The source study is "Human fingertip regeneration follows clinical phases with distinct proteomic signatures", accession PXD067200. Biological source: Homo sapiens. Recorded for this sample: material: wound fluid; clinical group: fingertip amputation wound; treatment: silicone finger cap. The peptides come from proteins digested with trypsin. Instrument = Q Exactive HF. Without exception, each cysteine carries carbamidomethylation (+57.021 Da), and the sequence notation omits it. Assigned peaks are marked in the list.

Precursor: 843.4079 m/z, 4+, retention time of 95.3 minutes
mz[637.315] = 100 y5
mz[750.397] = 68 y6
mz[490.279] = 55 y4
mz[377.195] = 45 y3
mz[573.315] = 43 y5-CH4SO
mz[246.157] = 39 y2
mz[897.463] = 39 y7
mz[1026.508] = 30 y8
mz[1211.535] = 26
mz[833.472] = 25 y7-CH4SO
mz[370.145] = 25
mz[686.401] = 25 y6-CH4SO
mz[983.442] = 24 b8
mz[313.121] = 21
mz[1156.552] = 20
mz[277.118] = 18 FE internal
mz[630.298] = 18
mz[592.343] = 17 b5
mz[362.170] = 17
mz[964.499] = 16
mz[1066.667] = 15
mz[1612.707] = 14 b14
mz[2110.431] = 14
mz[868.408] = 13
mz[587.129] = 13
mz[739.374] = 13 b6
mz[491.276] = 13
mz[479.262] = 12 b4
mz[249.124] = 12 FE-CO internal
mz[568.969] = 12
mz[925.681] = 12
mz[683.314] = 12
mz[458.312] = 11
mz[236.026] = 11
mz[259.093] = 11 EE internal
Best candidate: VIEHIM(+15.99)EDLDTNADKQLSFEEFIM(+15.99)LMAR 0.90
Chemical formula: C146H232N36O49S3
Share of listed intensity explained: 69%
Cleavages seen: 12 of 27
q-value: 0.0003